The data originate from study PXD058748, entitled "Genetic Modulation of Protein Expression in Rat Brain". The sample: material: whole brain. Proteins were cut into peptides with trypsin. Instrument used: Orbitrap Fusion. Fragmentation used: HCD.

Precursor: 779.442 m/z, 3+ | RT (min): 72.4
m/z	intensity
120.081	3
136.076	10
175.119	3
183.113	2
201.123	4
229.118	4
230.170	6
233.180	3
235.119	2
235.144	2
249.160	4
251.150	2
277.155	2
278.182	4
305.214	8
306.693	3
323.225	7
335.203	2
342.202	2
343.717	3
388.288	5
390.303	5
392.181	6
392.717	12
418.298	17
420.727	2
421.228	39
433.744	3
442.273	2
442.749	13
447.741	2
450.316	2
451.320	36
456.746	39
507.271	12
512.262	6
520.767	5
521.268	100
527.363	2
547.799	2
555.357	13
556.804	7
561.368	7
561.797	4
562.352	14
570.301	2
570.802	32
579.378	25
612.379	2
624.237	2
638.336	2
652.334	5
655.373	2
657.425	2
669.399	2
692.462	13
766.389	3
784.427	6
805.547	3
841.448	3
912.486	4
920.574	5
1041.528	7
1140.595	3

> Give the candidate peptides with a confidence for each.
[TMTpro]-IHGGDGAEVYIDLLQK[TMTpro] 0.99

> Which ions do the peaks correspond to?
ion	m/z
imm Y	136.076
internal EV-CO	201.123
internal EV	229.118
internal YI-CO	249.160
internal YI	277.155
b2^2	278.182
tag ion	305.214
b3^2	306.693
b4^2	335.203
internal IDL	342.202
a1	390.303
internal EVY	392.181
b5^2	392.717
b1	418.298
b6^2	421.228
b7-H2O^2	447.741
y1	451.320
b7^2	456.746
b8-H2O^2	512.262
b8^2	521.268
a2	527.363
b2	555.357
y2-H2O	561.368
b9-H2O^2	561.797
y2-NH3	562.352
b9^2	570.802
y2	579.378
b3	612.379
b10^2	652.334
b4	669.399
y3	692.462
b12^2	766.389
b5	784.427
y4	805.547
b6	841.448
b7	912.486
y5	920.574
b8	1041.528
b9	1140.595

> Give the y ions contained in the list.
y1, y2, y3, y4 and y5.

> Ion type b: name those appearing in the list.
b1, b2, b3, b4, b5, b6, b7, b8, b9, b10 and b12.